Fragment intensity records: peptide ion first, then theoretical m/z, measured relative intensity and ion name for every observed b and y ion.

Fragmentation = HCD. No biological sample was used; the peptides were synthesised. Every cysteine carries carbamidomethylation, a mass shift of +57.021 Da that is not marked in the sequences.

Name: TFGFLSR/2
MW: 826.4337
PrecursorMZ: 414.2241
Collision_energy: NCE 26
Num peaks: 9
175.119 3 y1
249.123 10 b2
262.151 3 y2
306.145 3 b3
363.700 2 y6 2+
375.235 7 y3
522.303 8 y4
579.325 100 y5
726.393 8 y6

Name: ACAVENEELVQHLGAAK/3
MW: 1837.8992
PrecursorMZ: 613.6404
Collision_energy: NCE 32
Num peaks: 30
147.113 16 y1
218.150 15 y2
232.075 100 b2
289.187 7 y3
298.679 2 y6 2+
303.112 54 b3
346.208 33 y4
362.709 1 y7 2+
402.181 5 b4
412.243 5 y8 2+
459.293 22 y5
468.785 6 y9 2+
531.223 1 b5
533.306 6 y10 2+
596.352 33 y6
597.828 7 y11 2+
645.266 1 b6
654.849 25 y12 2+
719.370 33 y13 2+
724.410 34 y7
747.356 2 b13 2+
768.904 25 y14 2+
804.423 29 y15 2+
823.478 35 y8
884.438 3 y16 2+
936.562 22 y9
1065.605 17 y10
1194.648 7 y11
1308.691 6 y12
1437.733 4 y13

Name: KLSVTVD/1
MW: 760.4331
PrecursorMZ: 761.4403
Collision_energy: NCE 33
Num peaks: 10
233.113 28 y2
242.186 44 b2
329.218 56 b3
334.161 36 y3
428.287 100 b4
433.229 3 y4
520.261 10 y5
529.334 74 b5
628.403 95 b6
633.345 3 y6

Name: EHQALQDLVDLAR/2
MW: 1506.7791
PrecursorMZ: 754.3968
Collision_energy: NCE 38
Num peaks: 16
175.119 37 y1
246.156 9 y2
267.109 100 b2
359.240 75 y3
395.167 42 b3
466.204 11 b4
474.267 12 y4
573.336 7 y5
579.289 3 b5
686.420 45 y6
801.446 19 y7
822.374 1 b7
929.505 19 y8
1042.589 24 y9
1113.626 34 y10
1241.685 18 y11

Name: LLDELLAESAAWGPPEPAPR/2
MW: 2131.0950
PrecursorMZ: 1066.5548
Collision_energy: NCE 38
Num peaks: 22
175.119 10 y1
227.175 26 b2
272.172 29 y2
342.202 30 b3
343.209 6 y3
440.262 100 y4
471.245 47 b4
569.304 3 y5
584.329 12 b5
666.357 7 y6
697.413 3 b6
763.410 58 y7
768.450 2 b7
820.431 57 y8
1006.510 33 y9
1077.548 24 y10
1148.585 16 y11
1235.617 34 y12
1364.659 23 y13
1435.696 31 y14
1548.781 16 y15
1661.865 2 y16

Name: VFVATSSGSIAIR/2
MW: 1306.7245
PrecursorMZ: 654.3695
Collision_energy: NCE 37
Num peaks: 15
175.119 22 y1
247.144 100 b2
288.203 3 y2
346.213 15 b3
359.240 7 y3
417.250 2 b4
472.324 3 y4
559.356 4 y5
616.378 17 y6
703.410 25 y7
790.442 39 y8
891.489 46 y9
962.527 61 y10
1061.595 34 y11
1208.663 2 y12

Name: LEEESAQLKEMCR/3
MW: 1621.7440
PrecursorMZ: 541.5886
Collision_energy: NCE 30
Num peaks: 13
175.119 18 y1
243.134 28 b2
335.150 3 y2
466.190 5 y3
518.257 4 y8 2+
561.773 28 y9 2+
595.233 15 y4
626.295 23 y10 2+
690.816 100 y11 2+
723.328 26 y5
755.337 62 y12 2+
836.412 13 y6
964.470 4 y7

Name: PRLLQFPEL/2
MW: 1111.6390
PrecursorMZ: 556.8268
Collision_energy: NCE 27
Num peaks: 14
132.102 11 y1
254.161 3 b2
261.145 3 y2
304.698 5 b5 2+
358.197 50 y3
367.245 1 b3
378.232 10 b6 2+
426.758 10 b7 2+
480.329 6 b4
491.279 9 b8 2+
505.266 15 y4
608.388 34 b5
755.456 100 b6
981.552 22 b8

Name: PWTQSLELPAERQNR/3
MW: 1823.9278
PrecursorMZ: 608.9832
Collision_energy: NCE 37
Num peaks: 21
175.119 20 y1
284.139 37 b2
287.164 7 y4 2+
289.162 4 y2
385.187 5 b3
417.220 8 y3
435.731 20 y7 2+
492.273 46 y8 2+
556.794 12 y9 2+
573.322 5 y4
613.336 15 y10 2+
656.852 40 y11 2+
713.362 7 b6
720.881 31 y12 2+
771.405 100 y13 2+
864.445 46 y14 2+
870.454 12 y7
983.538 4 y8
1112.581 2 y9
1225.665 2 y10
1312.697 2 y11

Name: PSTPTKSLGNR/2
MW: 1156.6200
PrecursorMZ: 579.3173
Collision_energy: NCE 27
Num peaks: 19
175.119 4 y1
185.092 8 b2
286.140 26 b3
346.183 4 y3
388.225 2 y7 2+
436.751 50 y8 2+
459.267 3 y4
487.275 60 y9 2+
492.261 4 b10 2+
530.791 31 y10 2+
546.299 23 y5
612.335 3 b6
674.394 9 y6
775.442 8 y7
812.451 3 b8
872.495 100 y8
973.543 9 y9
983.516 9 b10
1060.575 11 y10

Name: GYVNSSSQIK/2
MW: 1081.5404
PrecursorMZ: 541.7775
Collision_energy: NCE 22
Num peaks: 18
147.113 9 y1
221.092 66 b2
260.197 5 y2
320.160 35 b3
382.201 2 y7 2+
388.255 2 y3
431.735 43 y8 2+
434.203 6 b4
475.287 8 y4
513.267 4 y9 2+
521.235 6 b5
562.320 19 y5
608.267 1 b6
649.352 35 y6
763.394 100 y7
823.358 1 b8
862.463 41 y8
936.442 4 b9

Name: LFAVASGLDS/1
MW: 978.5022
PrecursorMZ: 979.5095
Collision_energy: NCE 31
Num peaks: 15
221.077 8 y2
261.160 45 b2
332.197 100 b3
334.161 4 y3
391.182 3 y4
431.265 17 b4
478.214 9 y5
502.302 9 b5
549.251 12 y6
589.334 7 b6
646.356 11 b7
648.320 4 y7
719.357 2 y8
759.440 4 b8
874.467 3 b9